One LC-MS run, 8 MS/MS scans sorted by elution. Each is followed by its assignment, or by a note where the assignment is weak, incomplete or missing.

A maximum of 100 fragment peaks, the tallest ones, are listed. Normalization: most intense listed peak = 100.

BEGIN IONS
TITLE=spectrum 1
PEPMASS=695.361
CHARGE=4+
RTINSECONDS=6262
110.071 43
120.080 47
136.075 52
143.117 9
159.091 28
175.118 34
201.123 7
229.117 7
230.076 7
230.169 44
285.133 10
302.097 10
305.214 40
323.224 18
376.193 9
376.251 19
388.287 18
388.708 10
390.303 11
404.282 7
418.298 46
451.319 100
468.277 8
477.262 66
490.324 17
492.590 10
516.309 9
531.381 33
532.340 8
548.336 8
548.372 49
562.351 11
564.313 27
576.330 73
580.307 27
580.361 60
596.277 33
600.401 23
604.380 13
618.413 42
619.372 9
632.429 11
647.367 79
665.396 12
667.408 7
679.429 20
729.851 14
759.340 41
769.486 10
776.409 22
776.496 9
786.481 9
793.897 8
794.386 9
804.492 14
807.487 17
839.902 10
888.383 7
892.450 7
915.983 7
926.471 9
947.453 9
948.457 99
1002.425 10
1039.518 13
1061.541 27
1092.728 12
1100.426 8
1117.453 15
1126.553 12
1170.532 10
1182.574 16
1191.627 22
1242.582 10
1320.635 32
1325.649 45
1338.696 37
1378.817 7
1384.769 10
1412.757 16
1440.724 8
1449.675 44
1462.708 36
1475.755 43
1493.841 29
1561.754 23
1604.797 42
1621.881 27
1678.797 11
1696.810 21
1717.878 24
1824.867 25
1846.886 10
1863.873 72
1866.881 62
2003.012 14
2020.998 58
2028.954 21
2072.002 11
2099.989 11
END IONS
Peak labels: nothing assigned
Candidate peptides: no confident match

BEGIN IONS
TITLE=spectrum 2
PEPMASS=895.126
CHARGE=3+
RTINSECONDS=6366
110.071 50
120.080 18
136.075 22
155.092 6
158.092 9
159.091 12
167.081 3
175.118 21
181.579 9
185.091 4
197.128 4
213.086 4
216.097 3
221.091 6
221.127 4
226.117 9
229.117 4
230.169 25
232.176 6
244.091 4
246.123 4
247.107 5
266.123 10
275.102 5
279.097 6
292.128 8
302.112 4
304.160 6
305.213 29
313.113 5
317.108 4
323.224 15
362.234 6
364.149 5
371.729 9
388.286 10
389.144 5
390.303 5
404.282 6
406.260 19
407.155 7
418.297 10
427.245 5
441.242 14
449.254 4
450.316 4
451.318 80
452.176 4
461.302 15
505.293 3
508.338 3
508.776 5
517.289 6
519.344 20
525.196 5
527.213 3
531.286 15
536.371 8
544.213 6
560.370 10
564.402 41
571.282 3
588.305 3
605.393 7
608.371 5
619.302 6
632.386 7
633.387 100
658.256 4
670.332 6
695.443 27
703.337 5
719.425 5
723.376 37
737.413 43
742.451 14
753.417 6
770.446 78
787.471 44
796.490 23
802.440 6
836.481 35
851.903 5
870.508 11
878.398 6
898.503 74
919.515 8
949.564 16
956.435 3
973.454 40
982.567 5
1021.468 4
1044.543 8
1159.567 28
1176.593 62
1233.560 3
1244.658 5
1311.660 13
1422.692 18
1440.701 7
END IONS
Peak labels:
- 175.118: y1
- 304.160: y2
- 619.302: y5
- 973.454: y8
- 362.234: b1
- 461.302: b2
- 608.371: b3
- 737.413: b4
- 836.481: b5
- 949.564: b6
- 158.092: y1-NH3
- 956.435: y8-NH3
- 120.080: Imm-F
- 305.213: intact tag
Candidate peptides:
#1 [+304.2071]-GVFEVIVDQSAC[+57.0215]VPQESVEER selected as M+2, fairly high
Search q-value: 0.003

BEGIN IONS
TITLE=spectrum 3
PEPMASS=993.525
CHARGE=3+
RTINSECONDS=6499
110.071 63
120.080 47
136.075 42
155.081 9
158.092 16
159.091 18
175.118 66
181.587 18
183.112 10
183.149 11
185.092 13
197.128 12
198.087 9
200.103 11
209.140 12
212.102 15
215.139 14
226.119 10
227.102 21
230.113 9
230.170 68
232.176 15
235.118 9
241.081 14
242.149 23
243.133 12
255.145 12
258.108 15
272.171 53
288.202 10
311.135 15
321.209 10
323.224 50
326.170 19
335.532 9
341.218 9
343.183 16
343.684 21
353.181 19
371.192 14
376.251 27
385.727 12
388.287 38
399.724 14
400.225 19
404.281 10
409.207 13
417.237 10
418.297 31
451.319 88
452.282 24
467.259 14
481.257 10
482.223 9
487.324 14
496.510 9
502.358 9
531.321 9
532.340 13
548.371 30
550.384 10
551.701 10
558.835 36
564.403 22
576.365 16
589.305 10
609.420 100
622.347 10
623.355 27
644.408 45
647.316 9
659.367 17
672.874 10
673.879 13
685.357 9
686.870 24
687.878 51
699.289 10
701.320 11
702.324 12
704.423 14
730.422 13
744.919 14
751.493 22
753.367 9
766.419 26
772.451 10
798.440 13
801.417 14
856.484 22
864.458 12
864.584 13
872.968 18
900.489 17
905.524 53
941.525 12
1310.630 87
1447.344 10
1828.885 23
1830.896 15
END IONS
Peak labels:
- 451.319: y1
- 564.403: y2
- 905.524: y5
- 685.357: b4
- 343.183: b4 2+
- 798.440: b5
- 399.724: b5 2+
- 481.257: b6 2+
- 1310.630: b9
- 589.305: b8-H2O 2+
- 326.170: EVP internal
- 110.071: Imm-H
- 120.080: Imm-F
- 136.075: Imm-Y
- 343.684: b4 2+ 13C
- 400.225: b5 2+ 13C
Candidate peptides:
#1 [+304.2071]-HGGELYFSDVYASLEVPEDIK[+304.2071] selected as M+2, medium

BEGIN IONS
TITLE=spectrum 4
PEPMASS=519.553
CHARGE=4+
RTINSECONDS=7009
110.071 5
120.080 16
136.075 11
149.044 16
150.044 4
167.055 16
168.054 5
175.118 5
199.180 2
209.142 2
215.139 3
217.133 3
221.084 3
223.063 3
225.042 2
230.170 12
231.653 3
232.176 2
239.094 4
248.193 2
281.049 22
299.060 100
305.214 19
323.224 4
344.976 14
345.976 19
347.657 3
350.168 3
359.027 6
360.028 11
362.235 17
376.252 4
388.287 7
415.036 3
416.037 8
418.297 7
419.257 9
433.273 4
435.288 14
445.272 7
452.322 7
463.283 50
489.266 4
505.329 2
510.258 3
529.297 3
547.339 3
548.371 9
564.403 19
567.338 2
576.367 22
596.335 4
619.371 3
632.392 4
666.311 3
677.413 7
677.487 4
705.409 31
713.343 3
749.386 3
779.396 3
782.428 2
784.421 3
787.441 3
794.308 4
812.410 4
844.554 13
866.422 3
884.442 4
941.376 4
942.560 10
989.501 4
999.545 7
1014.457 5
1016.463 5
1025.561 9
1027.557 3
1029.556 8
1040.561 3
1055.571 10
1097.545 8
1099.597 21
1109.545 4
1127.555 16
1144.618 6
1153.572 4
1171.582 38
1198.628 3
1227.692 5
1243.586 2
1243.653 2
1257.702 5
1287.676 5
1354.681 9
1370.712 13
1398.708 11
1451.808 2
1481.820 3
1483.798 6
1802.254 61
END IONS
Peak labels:
- 564.403: y2
- 677.487: y3
- 529.297: y6 2+
- 1144.618: y7
- 1257.702: y8
- 362.235: b1
- 463.283: b2
- 576.367: b3
- 705.409: b4
- 1171.582: b8
- 1398.708: b10
- 1040.561: y6-NH3
- 1481.820: y10-H2O
- 445.272: b2-H2O
- 1153.572: b8-H2O
- 435.288: a2
- 548.371: a3
- 677.413: a4
- 1370.712: a10
- 305.214: intact tag
Candidate peptides:
#1 [+304.2071]-GTIEILSDVQLIK[+304.2071] and a calcium ion in place of two protons (+37.947 Da), position not fixed by the fragments, fairly high

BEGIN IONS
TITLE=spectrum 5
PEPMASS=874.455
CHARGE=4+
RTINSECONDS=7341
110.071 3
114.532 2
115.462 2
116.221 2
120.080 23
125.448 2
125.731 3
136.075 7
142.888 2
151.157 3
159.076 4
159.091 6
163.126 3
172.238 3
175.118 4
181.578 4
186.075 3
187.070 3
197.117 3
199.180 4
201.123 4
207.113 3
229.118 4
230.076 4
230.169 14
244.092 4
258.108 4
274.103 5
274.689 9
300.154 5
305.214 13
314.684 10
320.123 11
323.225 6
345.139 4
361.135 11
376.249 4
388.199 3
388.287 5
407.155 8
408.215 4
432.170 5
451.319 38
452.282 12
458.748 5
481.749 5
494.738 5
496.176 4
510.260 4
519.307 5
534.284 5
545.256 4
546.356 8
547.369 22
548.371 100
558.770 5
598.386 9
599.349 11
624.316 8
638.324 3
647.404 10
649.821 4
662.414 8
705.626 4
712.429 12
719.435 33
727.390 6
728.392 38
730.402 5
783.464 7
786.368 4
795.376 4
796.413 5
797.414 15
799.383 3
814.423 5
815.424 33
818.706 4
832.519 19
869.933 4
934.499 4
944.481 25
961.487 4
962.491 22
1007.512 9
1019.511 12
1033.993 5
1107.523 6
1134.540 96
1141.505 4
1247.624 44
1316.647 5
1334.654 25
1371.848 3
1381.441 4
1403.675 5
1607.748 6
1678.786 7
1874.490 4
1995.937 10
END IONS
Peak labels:
- 451.319: y1
- 598.386: y2
- 712.429: y3
- 783.464: y4
- 376.249: b1
- 546.356: b3
- 647.404: b4
- 1007.512: b7
- 1995.937: b15
- 1033.993: b16 2+
- 1107.523: b17 2+
- 110.071: Imm-H
- 120.080: Imm-F
- 305.214: intact tag
Candidate peptides:
#1 [+304.2071]-AGLTMNDIDAFEFHEAFSGQILANFK[+304.2071], fairly high
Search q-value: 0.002

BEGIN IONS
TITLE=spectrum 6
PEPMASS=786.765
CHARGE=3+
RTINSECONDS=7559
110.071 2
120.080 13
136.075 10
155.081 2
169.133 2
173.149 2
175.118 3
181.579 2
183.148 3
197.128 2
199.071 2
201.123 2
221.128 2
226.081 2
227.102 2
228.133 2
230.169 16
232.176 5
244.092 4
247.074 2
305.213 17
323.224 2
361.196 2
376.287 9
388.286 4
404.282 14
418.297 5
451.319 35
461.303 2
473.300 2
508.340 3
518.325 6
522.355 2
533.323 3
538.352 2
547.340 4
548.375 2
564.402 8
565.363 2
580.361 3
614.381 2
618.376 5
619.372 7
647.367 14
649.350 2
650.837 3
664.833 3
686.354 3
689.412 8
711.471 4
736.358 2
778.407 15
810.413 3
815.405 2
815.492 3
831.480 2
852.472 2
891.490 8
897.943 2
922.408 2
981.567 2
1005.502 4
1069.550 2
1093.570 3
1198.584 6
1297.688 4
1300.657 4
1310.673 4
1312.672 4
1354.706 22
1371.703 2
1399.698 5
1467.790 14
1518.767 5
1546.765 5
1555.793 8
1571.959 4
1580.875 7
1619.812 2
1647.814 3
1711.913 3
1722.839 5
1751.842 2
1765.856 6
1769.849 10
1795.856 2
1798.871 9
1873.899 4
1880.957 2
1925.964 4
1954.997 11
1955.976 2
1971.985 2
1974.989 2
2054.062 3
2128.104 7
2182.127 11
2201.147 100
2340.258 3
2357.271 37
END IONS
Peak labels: nothing assigned
Candidate peptides: unknown

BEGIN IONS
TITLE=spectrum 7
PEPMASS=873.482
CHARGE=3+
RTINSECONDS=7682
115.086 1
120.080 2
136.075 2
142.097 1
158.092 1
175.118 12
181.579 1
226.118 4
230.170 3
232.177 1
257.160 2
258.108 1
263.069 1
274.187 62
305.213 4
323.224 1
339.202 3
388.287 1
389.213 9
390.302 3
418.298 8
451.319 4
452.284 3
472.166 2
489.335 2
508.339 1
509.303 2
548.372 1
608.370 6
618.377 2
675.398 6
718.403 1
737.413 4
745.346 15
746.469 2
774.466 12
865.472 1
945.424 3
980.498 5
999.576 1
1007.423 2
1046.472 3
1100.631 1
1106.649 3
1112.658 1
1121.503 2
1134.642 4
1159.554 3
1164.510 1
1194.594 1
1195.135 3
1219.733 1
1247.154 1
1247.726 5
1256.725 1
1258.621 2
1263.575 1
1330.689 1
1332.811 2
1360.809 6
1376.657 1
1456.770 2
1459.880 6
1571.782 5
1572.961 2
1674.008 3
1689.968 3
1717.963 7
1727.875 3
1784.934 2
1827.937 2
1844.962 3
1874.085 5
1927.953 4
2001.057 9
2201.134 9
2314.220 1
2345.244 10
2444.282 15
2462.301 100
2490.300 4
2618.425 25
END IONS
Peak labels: nothing assigned
Candidate peptides: unidentified

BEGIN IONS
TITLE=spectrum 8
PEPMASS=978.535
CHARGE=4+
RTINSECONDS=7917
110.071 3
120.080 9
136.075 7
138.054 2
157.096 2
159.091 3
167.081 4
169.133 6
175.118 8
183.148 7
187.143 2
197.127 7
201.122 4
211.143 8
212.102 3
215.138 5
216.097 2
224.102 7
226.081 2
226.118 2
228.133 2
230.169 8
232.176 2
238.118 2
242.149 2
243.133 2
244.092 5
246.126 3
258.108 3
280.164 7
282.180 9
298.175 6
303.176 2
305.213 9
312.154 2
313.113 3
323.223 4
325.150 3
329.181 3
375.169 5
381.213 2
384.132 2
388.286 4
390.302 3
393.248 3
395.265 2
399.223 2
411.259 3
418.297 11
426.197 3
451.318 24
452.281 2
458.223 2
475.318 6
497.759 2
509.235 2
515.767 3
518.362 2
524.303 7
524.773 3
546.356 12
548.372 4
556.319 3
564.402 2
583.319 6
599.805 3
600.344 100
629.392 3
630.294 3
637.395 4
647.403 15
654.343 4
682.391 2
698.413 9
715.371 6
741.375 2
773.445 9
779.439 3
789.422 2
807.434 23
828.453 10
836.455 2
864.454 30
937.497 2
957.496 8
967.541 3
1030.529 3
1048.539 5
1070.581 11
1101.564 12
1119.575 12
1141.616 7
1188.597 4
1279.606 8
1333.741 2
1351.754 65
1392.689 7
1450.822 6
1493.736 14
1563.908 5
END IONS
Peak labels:
- 175.118: y1
- 303.176: y2
- 600.344: y5
- 715.371: y6
- 828.453: y7
- 957.496: y8
- 1070.581: y9
- 1141.616: y10
- 1351.754: y12
- 1450.822: y13
- 1563.908: y14
- 418.297: b1
- 475.318: b2
- 546.356: b3
- 647.403: b4
- 807.434: b5
- 864.454: b6
- 1048.539: b8
- 1119.575: b9
- 1279.606: b10
- 1392.689: b11
- 1493.736: b12
- 583.319: y5-NH3
- 1333.741: y12-H2O
- 773.445: y14-H2O 2+
- 629.392: b4-H2O
- 789.422: b5-H2O
- 1030.529: b8-H2O
- 1101.564: b9-H2O
- 390.302: a1
- 518.362: a3
- 779.439: a5
- 836.455: a6
- 169.133: PV-CO internal
- 183.148: PL-CO internal
- 187.143: IT-CO internal
- 197.127: PV internal
- 201.122: VT internal
- 211.143: PL internal
- 215.138: IT internal
- 216.097: NE-CO internal
- 226.081: NE-H2O internal
- 228.133: IN internal
- 243.133: LE internal
- 244.092: NE internal
- 280.164: TPV-H2O internal
- 282.180: PLA internal
- 298.175: TPV internal
- 329.181: TIN internal
- 375.169: C[+57.0215]IT internal
- 395.265: PLAL internal
- 399.223: TPVT internal
- 411.259: ITPV internal
- 458.223: TINE internal
- 524.303: PLALE internal
- 630.294: PSAC[+57.0215]IT internal
- 654.343: PVTINE internal
- 305.213: intact tag
Candidate peptides:
#1 [+304.2071]-LGATC[+57.0215]GPSAC[+57.0215]ITPVTINESLLVPLALEIDPTVQR selected as M+1, fairly high
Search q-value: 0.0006

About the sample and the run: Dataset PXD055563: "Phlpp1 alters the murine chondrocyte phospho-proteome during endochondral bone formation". Source organism: Mus musculus. Experimental condition: material: chondrocytes; extract: total protein (unenriched); fraction: 11. Protease for the digest: trypsin. What were the spectra measured on? Orbitrap Fusion Lumos.